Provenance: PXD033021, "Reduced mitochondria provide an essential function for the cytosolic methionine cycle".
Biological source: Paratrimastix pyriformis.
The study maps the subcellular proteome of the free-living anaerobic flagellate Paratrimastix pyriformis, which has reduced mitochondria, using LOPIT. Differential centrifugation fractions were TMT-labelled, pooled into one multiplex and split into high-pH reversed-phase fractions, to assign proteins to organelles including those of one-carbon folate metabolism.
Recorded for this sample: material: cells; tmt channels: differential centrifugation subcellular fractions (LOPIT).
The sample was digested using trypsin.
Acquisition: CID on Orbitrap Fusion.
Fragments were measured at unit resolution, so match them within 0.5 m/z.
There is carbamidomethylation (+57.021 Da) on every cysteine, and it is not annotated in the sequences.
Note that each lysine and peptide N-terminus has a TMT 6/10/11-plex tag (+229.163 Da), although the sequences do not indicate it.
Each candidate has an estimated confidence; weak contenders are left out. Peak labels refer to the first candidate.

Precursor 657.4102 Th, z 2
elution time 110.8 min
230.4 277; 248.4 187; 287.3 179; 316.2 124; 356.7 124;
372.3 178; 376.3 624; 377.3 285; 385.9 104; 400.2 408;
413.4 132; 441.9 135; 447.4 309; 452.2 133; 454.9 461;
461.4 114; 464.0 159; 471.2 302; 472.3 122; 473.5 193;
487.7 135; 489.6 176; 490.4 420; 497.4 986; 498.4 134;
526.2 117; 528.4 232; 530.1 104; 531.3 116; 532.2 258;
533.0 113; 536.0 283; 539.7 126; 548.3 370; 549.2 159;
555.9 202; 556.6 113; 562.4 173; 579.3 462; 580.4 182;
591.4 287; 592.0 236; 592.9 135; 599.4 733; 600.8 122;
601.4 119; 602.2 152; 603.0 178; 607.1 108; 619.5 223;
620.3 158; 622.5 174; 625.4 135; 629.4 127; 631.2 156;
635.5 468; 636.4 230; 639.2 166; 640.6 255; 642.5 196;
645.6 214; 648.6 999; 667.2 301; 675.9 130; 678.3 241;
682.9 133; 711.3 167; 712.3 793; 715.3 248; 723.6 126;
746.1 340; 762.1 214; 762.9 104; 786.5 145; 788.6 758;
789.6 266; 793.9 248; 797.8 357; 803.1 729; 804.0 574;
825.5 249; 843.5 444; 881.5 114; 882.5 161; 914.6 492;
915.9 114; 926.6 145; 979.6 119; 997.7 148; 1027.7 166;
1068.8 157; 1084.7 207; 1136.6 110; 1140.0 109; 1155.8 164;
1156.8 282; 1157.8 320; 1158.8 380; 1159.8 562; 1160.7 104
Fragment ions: y6 602.2, y7 715.3, y8 786.5, y9 843.5, y10 914.6, y11 1027.7, b2 400.2, b3 471.2, b4 528.4, b5 599.4, b6 712.3, b7 825.5, b8 926.6, b9-H2O 979.6, a2 372.3, parent-H2O 2+ 648.6
Peptide call: GLAGALLTAAAR 99%
Molecular formula: C55[13C]4H105N16[15N]O16 | Precursor mass error: +2.2 ppm | Bonds covered: 8 of 11 | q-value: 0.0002 | From protein: E3 ubiquitin-protein ligase listerin (PAPYR_2249, A0ABQ8UU07) | Location: 278-289 | Neutral mass: 1312.806 Da